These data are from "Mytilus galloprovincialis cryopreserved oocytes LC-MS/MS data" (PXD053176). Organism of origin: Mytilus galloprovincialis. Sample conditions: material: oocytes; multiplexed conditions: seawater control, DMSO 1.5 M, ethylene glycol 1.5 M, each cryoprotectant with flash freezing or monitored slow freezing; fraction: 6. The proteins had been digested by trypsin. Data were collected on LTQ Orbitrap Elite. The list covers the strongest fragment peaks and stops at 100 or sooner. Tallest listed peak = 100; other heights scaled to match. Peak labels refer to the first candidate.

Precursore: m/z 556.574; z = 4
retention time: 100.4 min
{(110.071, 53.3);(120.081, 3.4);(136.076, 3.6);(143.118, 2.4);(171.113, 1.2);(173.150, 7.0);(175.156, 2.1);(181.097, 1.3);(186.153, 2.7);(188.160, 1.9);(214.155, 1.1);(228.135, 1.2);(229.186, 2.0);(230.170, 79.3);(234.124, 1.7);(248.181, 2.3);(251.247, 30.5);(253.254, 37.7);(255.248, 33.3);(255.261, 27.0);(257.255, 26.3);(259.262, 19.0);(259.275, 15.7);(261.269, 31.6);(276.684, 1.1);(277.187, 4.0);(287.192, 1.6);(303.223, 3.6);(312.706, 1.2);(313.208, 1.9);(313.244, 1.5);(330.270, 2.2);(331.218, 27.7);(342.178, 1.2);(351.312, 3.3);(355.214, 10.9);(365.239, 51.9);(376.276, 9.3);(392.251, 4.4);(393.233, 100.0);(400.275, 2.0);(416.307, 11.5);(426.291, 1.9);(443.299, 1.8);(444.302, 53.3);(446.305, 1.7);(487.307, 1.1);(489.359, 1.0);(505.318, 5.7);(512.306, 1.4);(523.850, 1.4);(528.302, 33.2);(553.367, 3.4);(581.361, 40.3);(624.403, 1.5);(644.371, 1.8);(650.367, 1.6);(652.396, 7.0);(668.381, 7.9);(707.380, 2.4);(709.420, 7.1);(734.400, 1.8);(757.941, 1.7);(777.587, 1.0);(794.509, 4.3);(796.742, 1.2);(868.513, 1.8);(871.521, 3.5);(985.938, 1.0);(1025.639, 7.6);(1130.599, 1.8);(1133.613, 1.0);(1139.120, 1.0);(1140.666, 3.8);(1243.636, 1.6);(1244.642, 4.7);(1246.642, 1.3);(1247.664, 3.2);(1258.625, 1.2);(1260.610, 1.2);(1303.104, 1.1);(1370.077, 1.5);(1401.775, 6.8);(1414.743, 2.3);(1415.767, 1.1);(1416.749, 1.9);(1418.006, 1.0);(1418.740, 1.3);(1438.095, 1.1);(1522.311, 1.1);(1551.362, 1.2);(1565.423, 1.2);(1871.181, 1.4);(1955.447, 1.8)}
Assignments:
376.28	y1
505.32	y2
668.38	y3
1025.64	y4
1140.67	y5
644.37	y6++
1401.78	y7
757.94	y8++
331.22	b1
444.30	b2
581.36	b3
652.40	b4
709.42	b5
355.21	b5++
487.31	y2-H2O
650.37	y3-H2O
426.29	b2-H2O
303.22	a1
416.31	a2
553.37	a3
624.40	a4
734.40	internal NFDK[TMT6plex]
110.07	imm. H
120.08	imm. F
136.08	imm. Y
230.17	cleaved tag
Best candidate: [TMT6plex]-TIHAGINFDK[TMT6plex]YEK[TMT6plex]
Match confidence: very strong, 99%
Mods: a TMT 6/10/11-plex tag on the N-terminus, a TMT 6/10/11-plex tag on K10 and a TMT 6/10/11-plex tag on K13
Elemental formula: C94[13C]12H166N21[15N]3O27
Calculated monoisotopic mass: 2222.2668 Da
Bonds covered: 12 of 12
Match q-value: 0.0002
Measured neutral mass: 2222.267 Da